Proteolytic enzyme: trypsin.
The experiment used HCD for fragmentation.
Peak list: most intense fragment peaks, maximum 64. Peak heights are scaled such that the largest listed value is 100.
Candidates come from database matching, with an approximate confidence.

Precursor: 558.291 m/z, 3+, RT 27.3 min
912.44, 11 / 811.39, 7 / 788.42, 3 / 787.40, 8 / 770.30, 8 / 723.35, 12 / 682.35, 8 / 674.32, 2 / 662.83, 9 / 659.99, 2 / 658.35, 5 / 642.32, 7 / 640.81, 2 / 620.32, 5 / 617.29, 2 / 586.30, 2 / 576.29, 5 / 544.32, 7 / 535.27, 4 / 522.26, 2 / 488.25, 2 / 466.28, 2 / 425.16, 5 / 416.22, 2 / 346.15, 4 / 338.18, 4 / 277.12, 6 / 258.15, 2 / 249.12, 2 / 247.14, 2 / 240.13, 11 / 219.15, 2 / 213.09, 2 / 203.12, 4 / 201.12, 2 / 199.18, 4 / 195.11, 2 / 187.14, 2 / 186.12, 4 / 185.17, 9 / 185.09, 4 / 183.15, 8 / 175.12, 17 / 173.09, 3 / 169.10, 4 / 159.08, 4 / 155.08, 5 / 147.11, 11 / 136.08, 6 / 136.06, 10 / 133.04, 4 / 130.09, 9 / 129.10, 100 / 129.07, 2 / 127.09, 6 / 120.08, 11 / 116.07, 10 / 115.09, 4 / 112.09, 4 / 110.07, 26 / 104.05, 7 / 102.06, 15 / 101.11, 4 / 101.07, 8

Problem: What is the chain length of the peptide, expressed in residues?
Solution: 13 residues long.

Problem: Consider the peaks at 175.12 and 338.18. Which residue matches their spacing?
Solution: The peaks are 163.06 apart, matching tyrosine (Y) with residue mass 163.06.

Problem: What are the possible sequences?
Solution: KVFEEKTESEKYR 99%

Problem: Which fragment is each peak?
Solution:
175.12: y1
338.18: y2
466.28: y3
682.35: y5
811.39: y6
912.44: y7
723.35: y11²⁺
576.29: y9-H2O²⁺
640.81: y10-H2O²⁺
101.11: a1
102.06: Imm-E
112.09: Imm-R-NH3
120.08: Imm-F
136.08: Imm-Y

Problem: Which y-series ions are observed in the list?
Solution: y1, y2, y3, y5, y6, y7 and y11.